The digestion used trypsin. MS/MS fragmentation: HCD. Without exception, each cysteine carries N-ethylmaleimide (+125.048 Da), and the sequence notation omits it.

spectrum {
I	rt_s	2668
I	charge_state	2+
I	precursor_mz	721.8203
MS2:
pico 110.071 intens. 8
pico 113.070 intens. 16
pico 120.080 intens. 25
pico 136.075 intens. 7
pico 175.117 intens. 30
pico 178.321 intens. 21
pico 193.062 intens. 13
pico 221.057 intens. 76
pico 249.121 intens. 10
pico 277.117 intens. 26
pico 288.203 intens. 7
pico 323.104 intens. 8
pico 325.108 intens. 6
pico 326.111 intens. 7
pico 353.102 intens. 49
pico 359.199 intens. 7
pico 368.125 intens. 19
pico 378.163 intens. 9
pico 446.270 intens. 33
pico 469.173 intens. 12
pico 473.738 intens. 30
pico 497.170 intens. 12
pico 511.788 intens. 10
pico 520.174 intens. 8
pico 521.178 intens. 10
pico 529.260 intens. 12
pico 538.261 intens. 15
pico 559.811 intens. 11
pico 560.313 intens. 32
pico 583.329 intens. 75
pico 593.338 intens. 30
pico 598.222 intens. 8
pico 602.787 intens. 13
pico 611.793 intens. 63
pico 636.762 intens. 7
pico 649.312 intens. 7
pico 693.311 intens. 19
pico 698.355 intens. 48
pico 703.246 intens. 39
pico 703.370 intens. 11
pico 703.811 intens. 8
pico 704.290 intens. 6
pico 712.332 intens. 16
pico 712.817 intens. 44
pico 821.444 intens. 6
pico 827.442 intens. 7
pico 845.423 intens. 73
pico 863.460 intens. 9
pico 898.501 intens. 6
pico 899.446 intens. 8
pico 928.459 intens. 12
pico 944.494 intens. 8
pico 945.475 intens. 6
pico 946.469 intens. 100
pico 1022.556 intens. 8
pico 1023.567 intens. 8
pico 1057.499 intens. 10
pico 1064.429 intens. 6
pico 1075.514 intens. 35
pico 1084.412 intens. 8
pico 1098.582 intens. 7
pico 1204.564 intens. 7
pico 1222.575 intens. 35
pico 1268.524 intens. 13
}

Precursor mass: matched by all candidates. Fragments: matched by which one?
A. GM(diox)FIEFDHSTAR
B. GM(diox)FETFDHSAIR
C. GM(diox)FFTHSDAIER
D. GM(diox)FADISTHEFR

Best fit: B

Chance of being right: 0.90
Peak annotations: 110.071 immonium H, 120.080 immonium F, 175.117 y(1), 193.062 a(2), 221.057 b(2), 249.121 internal-TF, 277.117 internal-FE, 288.203 y(2), 368.125 b(3), 378.163 internal-FET, 446.270 y(4), 469.173 a(4), 473.738 y(8)(2+), 497.170 b(4), 529.260 y(9)-18(2+), 538.261 y(9)(2+), 583.329 y(5), 598.222 b(5), 602.787 y(10)-18(2+), 611.793 y(10)(2+), 693.311 y(11)(2+), 698.355 y(6), 712.817 precursor-18(2+), 845.423 y(7), 928.459 y(8)-18, 946.469 y(8), 1057.499 y(9)-18, 1075.514 y(9), 1084.412 b(9), 1204.564 y(10)-18, 1222.575 y(10), 1268.524 b(11)